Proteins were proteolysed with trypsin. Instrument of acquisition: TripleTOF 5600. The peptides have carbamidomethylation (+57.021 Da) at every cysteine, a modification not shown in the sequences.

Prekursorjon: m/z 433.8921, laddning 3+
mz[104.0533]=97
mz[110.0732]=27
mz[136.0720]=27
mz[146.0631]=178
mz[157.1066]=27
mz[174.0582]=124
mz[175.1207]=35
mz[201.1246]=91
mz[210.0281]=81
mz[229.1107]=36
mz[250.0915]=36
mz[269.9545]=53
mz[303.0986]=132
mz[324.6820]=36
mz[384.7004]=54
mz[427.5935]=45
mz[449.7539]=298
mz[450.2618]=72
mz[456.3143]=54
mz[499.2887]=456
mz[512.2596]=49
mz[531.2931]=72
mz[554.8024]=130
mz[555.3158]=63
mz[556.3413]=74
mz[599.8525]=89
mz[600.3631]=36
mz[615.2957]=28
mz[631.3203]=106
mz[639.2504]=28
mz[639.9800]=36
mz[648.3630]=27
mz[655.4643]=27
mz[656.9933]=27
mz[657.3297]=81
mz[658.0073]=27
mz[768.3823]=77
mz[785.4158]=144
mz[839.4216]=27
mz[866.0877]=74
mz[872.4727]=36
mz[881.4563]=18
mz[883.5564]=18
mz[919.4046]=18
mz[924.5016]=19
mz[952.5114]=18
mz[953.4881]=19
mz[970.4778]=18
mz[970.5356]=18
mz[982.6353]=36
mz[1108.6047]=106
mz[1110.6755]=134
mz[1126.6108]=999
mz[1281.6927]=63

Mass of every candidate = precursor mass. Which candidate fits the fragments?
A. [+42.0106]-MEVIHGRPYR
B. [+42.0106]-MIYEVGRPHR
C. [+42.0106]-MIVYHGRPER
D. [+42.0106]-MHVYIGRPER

(A)
Tally of matched b and y ions: 9 for A, 3 for B, 3 for C and 3 for D.

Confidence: almost certain, 99%
Peak labels: y1 at 175.1207, y5 at 648.3630, y5(2+) at 324.6820, y6 at 785.4158, y7(2+) at 449.7539, y8(2+) at 499.2887, y9 at 1126.6108, b1 at 174.0582, b2 at 303.0986, y1-H2O at 157.1066, y6-NH3 at 768.3823, y6-NH3(2+) at 384.7004, y9-H2O at 1108.6047, y9-H2O(2+) at 554.8024, a1 at 146.0631, immonium M at 104.0533, immonium H at 110.0732